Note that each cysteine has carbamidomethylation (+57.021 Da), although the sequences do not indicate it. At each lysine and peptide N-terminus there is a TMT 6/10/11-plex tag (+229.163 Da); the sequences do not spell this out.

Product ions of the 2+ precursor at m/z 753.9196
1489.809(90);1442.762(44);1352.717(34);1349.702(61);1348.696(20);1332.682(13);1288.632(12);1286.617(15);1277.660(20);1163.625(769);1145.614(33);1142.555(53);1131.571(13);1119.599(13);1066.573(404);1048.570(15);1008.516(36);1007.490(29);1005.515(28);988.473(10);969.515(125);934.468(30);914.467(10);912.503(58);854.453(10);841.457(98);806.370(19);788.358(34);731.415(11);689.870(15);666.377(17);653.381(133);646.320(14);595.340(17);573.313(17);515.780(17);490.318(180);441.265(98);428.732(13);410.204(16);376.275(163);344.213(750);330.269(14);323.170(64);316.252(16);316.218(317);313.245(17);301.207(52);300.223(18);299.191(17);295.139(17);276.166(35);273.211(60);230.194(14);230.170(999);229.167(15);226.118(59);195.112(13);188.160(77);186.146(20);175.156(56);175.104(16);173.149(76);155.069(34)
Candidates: {"NPPGASTYNK": "99%"}
Elemental formula: C61[13C]8H109N15[15N]2O20; Calculated monoisotopic mass: 1505.8244 Da; Share of listed intensity explained: 79%; Source protein: Heterogeneous nuclear ribonucleoprotein U-like protein 1 (HNRNPUL1, Q9BUJ2); Measured neutral mass: 1505.825 Da
Peak identities: [(195.112, "int PP"), (226.118, "int PGA"), (230.170, "whole tag"), (316.218, "a1"), (323.170, "int PPGA"), (344.213, "b1"), (376.275, "y1"), (410.204, "int PPGAS"), (441.265, "b2"), (490.318, "y2"), (573.313, "y9-H2O^2+"), (595.340, "b4"), (653.381, "y3"), (666.377, "b5"), (841.457, "y5"), (854.453, "b7"), (912.503, "y6"), (969.515, "y7"), (1048.570, "y8-H2O"), (1066.573, "y8"), (1131.571, "b9"), (1145.614, "y9-H2O"), (1163.625, "y9")]

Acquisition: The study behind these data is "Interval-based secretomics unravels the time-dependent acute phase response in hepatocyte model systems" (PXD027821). Organism(s): Homo sapiens. Conditions of this sample: material: secretome (cell culture supernatant). The peptides result from digestion with trypsin. The mass spectrometer used for acquisition was Q Exactive.